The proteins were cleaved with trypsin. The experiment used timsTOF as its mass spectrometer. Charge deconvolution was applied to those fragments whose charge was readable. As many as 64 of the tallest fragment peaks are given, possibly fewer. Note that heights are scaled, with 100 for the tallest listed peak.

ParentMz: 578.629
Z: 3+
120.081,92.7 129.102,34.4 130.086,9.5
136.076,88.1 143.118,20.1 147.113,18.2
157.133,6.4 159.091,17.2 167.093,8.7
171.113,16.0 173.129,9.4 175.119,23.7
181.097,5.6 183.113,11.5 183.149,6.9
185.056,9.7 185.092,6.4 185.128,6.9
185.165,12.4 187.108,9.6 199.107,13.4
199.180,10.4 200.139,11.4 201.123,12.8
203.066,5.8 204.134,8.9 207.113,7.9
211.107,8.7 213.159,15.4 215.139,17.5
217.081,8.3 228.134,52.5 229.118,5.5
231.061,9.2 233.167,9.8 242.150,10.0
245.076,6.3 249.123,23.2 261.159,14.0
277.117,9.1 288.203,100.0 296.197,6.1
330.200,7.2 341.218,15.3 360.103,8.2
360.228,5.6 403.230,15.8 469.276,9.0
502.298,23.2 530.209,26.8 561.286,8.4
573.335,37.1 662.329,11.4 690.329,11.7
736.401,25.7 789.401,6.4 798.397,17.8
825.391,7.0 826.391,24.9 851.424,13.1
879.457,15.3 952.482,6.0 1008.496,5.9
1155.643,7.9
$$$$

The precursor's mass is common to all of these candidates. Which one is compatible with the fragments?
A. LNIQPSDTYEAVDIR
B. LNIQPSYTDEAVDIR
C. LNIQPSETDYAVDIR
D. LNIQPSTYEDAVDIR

LNIQPSETDYAVDIR (C).

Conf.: high, 99%
Fragment matches:
ion	m/z
y1	175.12
y2	288.20
y3	403.23
y4	502.30
y5	573.34
y6	736.40
y7	851.42
b2	228.13
b3	341.22
b4	469.28
b2-NH3	211.11
a2	200.14
int PSETD	530.21
immonium Y	136.08